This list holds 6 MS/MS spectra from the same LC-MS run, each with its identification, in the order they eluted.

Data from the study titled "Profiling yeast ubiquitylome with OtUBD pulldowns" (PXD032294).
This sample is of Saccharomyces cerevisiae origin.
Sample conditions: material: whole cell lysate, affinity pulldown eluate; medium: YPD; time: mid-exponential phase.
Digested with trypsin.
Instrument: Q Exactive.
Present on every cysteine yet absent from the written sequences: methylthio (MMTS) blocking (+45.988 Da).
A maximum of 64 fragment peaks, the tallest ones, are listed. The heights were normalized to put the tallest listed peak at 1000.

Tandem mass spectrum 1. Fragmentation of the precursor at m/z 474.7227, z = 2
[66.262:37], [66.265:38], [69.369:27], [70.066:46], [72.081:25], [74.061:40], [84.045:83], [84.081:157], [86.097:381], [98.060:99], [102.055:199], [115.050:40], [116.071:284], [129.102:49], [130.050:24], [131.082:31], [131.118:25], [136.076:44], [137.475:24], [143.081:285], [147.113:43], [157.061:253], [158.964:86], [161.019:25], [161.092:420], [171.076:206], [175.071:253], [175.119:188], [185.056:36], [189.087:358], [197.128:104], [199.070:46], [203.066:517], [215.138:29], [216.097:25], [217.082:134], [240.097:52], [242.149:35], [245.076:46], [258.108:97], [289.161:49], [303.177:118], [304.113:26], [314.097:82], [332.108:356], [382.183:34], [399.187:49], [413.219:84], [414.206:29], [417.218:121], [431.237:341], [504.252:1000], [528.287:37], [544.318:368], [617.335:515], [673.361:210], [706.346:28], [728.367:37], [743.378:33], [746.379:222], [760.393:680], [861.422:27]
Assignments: 175.119 (y1 +R); 289.161 (y2 +N); 417.218 (y3 +Q); 504.252 (y4 +S); 617.335 (y5 +I); 746.379 (y6 +E); 203.066 (b2 +SD); 332.108 (b3 +E); 728.367 (y6-18); 185.056 (b2-18); 314.097 (b3-18); 175.071 (a2); 304.113 (a3); 216.097 (int SQ); 217.082 (int DE-28); 245.076 (int DE); 84.045 (imm E-18); 86.097 (imm L/I); 102.055 (imm E)
Sequences that fit:
- SDEISQNR (0.99)
Backbone bonds with an ion: 6 of 7
Looks chimeric with: STSEIQQR, charge 2, m/z 474.74; its peaks: 189.087 (b2); 303.177 (y2); 431.237 (y3); 544.318 (y4); 673.361 (y5); 760.393 (y6)

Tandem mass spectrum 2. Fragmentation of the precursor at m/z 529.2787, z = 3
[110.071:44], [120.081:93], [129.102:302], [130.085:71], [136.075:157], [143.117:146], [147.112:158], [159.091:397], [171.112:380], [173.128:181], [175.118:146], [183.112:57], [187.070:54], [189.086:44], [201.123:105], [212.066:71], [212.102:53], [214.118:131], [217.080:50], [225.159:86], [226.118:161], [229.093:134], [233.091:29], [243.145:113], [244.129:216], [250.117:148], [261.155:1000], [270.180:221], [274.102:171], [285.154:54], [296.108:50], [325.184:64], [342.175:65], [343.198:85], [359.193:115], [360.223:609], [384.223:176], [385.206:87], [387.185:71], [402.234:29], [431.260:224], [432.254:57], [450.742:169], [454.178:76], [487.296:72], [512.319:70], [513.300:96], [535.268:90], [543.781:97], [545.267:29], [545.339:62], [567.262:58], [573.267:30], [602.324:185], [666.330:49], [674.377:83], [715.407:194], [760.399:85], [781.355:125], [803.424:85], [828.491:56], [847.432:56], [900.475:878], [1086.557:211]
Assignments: 175.118 (y1 +R); 432.254 (y3 +KE); 545.339 (y4 +I); 674.377 (y5 +E); 803.424 (y6 +E); 900.475 (y7 +P); 450.742 (y7^2); 1086.557 (y8 +W); 543.781 (y8^2); 201.123 (b2 +IS); 387.185 (b4 +EG); 535.268 (y8-17^2); 183.112 (b2-18); 173.128 (a2); 359.193 (a4); 274.102 (int SEG); 159.091 (imm W)
Sequences that fit:
- ISEGIWPEEIKER (0.99)
Backbone bonds with an ion: 9 of 12

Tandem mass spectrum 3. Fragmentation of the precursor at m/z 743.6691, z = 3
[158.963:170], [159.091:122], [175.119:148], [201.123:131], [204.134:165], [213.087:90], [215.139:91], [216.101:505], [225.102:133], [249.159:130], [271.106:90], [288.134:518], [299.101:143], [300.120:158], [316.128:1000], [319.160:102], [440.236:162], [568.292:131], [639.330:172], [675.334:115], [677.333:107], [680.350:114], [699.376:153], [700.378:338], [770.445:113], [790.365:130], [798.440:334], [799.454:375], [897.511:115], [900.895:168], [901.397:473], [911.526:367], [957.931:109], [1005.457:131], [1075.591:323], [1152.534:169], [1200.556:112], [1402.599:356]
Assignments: 175.119 (y1 +R); 440.236 (y3 +HQ); 568.292 (y4 +Q); 639.330 (y5 +A); 1402.599 (y12); 900.895 (y16^2); 316.128 (b2 +WE); 288.134 (a2); 300.120 (int PDS); 159.091 (imm W)
Sequences that fit:
- WELPDSVSDDSMDLAQHQR (0.90)
Backbone bonds with an ion: 7 of 18

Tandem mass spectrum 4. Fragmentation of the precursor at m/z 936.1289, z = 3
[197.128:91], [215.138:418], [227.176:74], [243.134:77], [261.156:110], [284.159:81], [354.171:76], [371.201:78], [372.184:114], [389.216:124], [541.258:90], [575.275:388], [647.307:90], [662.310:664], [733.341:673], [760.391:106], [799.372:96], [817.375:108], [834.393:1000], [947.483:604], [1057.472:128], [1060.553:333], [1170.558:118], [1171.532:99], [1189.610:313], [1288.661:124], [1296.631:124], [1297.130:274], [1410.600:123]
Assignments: 261.156 (y2 +NK); 389.216 (y3 +Q); 575.275 (y5 +GE); 662.310 (y6 +S); 733.341 (y7 +A); 834.393 (y8 +T); 947.483 (y9 +L); 1060.553 (y10 +I); 1189.610 (y11 +E); 1288.661 (y12 +V); 1296.631 (y24^2); 215.138 (b2 +LT); 371.201 (y3-18); 372.184 (y3-17); 817.375 (y8-17); 197.128 (b2-18); 284.159 (b3-18); 227.176 (int IL); 243.134 (int IE); 1297.130 (y24^2 isotope)
Sequences that fit:
- LTSSSTIEESPEKEVEILTASGEQNK (0.90)
Backbone bonds with an ion: 11 of 25

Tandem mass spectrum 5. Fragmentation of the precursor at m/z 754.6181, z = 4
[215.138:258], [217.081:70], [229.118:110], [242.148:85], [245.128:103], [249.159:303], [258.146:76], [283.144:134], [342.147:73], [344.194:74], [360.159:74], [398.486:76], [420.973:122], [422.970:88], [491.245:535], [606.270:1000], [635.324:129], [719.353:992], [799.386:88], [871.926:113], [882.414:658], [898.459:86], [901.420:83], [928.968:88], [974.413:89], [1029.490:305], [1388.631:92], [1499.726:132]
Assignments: 491.245 (y4); 606.270 (y5 +D); 719.353 (y6 +L); 882.414 (y7 +Y); 1029.490 (y8 +F); 1388.631 (y11 +DLM); 901.420 (b8); 1499.726 (b13); 871.926 (b15^2 +KD); 258.146 (y2-18); 799.386 (y13-18^2); 217.081 (int ES); 229.118 (int DL); 344.194 (int SKQ); 360.159 (int DLM)
Sequences that fit:
- ALEESKQDLEEQVKDLMFYLDSQEK (0.90)
Backbone bonds with an ion: 9 of 24

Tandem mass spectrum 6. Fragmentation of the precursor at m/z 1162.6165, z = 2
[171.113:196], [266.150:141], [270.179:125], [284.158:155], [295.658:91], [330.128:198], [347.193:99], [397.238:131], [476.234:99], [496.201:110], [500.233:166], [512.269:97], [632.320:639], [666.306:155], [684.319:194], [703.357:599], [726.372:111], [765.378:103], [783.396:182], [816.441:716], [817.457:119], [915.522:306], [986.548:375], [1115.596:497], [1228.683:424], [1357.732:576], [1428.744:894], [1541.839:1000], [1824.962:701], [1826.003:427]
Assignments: 347.193 (y3 +AEK); 476.234 (y4 +E); 1228.683 (y12); 1357.732 (y13 +E); 1428.744 (y14 +A); 1541.839 (y15 +L); 1824.962 (y18 +PSV); 171.113 (b2 +VA); 270.179 (b3 +V); 500.233 (b5 +DD); 684.319 (b7 +PS); 783.396 (b8 +V); 666.306 (b7-18); 765.378 (b8-18); 266.150 (int PSV-18); 284.158 (int PSV); 330.128 (int VDD)
Sequences that fit:
- VAVDDPSVLAEVEAVLAGIEAEK (0.90)
Backbone bonds with an ion: 10 of 22